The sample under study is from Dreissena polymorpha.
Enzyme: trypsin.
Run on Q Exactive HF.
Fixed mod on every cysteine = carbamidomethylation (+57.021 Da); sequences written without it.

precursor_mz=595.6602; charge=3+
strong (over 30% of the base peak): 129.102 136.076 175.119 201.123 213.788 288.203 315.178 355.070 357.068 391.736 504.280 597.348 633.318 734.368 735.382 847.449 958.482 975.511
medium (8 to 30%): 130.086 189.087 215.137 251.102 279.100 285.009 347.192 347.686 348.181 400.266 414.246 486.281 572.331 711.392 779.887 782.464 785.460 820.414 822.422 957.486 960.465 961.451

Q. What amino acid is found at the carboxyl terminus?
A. R, arginine.

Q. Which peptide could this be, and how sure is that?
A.
1. GTRPGKNVQLTESEIR, 99%

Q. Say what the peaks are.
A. 175.12 y1+; 215.14 LT internal; 288.20 y2+; 315.18 b3+; 347.19 b7-H2O++; 347.69 b7-NH3++; 504.28 y4+; 597.35 b6+; 633.32 y5+; 711.39 b7+; 734.37 y6+; 847.45 y7+; 958.48 y8-NH3+; 975.51 y8+

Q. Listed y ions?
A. y1, y2, y4, y5, y6, y7 and y8.